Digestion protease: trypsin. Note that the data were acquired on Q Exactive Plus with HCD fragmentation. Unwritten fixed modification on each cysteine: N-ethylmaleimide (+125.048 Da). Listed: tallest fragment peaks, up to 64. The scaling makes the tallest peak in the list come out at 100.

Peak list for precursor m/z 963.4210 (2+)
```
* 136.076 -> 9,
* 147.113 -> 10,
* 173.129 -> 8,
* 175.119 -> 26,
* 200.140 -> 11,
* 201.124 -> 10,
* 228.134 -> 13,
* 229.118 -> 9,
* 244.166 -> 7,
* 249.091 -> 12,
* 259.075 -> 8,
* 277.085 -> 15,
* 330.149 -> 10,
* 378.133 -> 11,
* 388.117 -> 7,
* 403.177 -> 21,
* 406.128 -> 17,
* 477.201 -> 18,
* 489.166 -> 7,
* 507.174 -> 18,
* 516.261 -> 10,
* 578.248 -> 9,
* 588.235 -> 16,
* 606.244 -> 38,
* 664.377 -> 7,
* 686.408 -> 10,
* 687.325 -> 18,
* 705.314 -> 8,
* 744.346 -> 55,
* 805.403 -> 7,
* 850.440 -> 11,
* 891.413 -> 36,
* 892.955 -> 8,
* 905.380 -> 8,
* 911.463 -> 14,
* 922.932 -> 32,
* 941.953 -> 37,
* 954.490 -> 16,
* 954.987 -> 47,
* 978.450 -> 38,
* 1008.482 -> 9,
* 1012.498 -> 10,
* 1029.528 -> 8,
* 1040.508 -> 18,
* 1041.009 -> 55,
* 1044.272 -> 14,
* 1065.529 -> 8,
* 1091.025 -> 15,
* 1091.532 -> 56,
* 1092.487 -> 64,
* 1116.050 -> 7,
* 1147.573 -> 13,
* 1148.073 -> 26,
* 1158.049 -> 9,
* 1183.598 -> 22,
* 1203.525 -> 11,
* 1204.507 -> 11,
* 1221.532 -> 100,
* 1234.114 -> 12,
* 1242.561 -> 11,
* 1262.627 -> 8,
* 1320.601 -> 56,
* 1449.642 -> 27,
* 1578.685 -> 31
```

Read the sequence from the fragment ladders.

The precursor at m/z 963.4210, charge 2+, has a neutral mass of 1924.827 Da.

y ions in order from the C-terminus, measured from water plus a proton (19.018):
y1 175.119: +156.101 = R
y2 403.177: +228.058 = C(+125.05)
y3 516.261: +113.084 = L/I
y5 687.325: +171.064 = a gap that fits G + N (order open)
y6 744.346: +57.021 = G
y7 891.413: +147.067 = F
y8 978.450: +87.037 = S
y9 1092.487: +114.037 = N
y10 1221.532: +129.045 = E
y11 1320.601: +99.069 = V
y12 1449.642: +129.041 = E
y13 1578.685: +129.043 = E
The gap from the last y ion to the whole peptide (MH+) is 347.15, which corresponds to an unresolved gap

Start at 1.007 (a proton) and follow the b series from the N-terminus:
b2 201.124: +200.117 = a gap that fits L/I + S, or T + V (order open)
b4 477.201: +276.077 = a gap that fits E + M(+15.99) (order open)
b5 606.244: +129.043 = E
b6 705.314: +99.070 = V

Given the precursor mass, the b ion at 201.124 and the y ion at 1578.685 break bonds that are 147.03 apart: M(+15.99)

That gives <200.117>M(ox)EEVENSFG<171.064>LCR; these steps do not settle the rest. I and L are not distinguished.

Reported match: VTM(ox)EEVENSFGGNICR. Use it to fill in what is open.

200.117 = VT (calculated 200.116)
171.064 = GN (calculated 171.064)
Calculated mass 1924.830 Da; observed 1924.827 Da.

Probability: 99%
Labelled peaks: 1221.532 -> y(10), 1092.487 -> y(9), 1320.601 -> y(11), 744.346 -> y(6), 978.450 -> y(8), 606.244 -> b(5), 891.413 -> y(7), 1578.685 -> y(13), 1449.642 -> y(12), 175.119 -> y(1), 403.177 -> y(2), 477.201 -> b(4), 507.174 -> internal-TM(ox)EE, 687.325 -> y(5), 406.128 -> internal-M(ox)EE, 588.235 -> b(5)-H2O, 277.085 -> internal-M(ox)E, 228.134 -> internal-NI, 249.091 -> internal-TM(ox), 1203.525 -> y(10)-H2O, 378.133 -> internal-TM(ox)E, 1204.507 -> y(10)-NH3, 200.140 -> internal-NI-CO, 516.261 -> y(3), 201.124 -> b(2), 330.149 -> b(3)-H2O, 578.248 -> a(5), 229.118 -> internal-EV, 905.380 -> y(15)-NH3++, 259.075 -> internal-M(ox)E-H2O, 705.314 -> b(6), 173.129 -> a(2), 388.117 -> internal-M(ox)EE-H2O